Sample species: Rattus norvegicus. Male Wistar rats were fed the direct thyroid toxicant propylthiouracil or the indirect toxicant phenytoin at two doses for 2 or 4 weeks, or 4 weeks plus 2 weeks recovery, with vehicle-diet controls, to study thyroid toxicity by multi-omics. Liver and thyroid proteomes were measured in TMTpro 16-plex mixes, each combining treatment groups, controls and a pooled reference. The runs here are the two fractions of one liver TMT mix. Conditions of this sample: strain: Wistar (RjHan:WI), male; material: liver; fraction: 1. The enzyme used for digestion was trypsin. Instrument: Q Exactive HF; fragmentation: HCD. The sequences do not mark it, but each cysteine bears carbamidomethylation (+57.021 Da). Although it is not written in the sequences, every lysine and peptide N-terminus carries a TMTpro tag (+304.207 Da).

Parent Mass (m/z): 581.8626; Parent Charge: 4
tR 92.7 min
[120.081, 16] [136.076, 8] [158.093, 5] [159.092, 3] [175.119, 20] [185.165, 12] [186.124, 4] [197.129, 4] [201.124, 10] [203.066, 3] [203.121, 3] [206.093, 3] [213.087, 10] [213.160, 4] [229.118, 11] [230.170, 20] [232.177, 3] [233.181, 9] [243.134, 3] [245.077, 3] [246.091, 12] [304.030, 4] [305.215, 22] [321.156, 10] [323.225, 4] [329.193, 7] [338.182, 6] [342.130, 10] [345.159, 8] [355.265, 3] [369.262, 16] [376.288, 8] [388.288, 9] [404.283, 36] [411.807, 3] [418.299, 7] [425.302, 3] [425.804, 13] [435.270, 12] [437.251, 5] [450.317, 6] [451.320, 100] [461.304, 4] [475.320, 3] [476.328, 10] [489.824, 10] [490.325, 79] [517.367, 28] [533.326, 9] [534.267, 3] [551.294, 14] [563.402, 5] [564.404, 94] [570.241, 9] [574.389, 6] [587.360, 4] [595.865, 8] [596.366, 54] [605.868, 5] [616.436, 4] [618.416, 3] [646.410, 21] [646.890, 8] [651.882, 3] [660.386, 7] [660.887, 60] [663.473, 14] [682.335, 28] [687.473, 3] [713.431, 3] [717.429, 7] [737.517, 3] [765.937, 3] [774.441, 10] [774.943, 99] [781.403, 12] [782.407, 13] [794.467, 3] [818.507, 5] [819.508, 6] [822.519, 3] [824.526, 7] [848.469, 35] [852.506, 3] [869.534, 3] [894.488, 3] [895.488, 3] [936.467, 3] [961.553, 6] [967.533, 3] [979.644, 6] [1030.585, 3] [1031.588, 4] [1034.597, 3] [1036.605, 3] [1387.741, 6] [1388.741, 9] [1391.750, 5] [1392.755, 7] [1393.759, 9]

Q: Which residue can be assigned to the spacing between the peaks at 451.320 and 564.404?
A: A gap of 113.084 fits leucine or isoleucine (L/I), residue mass 113.084.

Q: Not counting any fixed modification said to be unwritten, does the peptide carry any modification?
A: No modification to report.

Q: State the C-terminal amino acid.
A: Lysine [K].

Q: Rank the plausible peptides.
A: {"KLEPDELDLVLK": 0.99}

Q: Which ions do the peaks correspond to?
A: 451.320 -> y1, 564.404 -> y2, 663.473 -> y3, 794.467 -> y11^2, 737.517 -> b1, 369.262 -> b1^2, 425.804 -> b2^2, 979.644 -> b3, 490.325 -> b3^2, 596.366 -> b5^2, 660.887 -> b6^2, 717.429 -> b7^2, 774.943 -> b8^2, 587.360 -> b5-18^2, 651.882 -> b6-18^2, 765.937 -> b8-18^2, 185.165 -> int. LV-28, 201.124 -> int. LD-28, 213.087 -> int. PD, 213.160 -> int. LV, 229.118 -> int. LD, 243.134 -> int. LE, 245.077 -> int. DE, 342.130 -> int. EPD, 570.241 -> int. PDELD, 305.215 -> whole tag

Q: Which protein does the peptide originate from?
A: Sulfotransferase 2A1 (Sult2a1, P15709), residues 204 to 215; number of other genes with the same peptide: 2.

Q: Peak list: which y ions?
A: y1, y2, y3 and y11.

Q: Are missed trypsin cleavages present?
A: missed=1; after K1.

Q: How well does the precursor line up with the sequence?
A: The computed m/z is 581.8619; the error is therefore +1.2 ppm.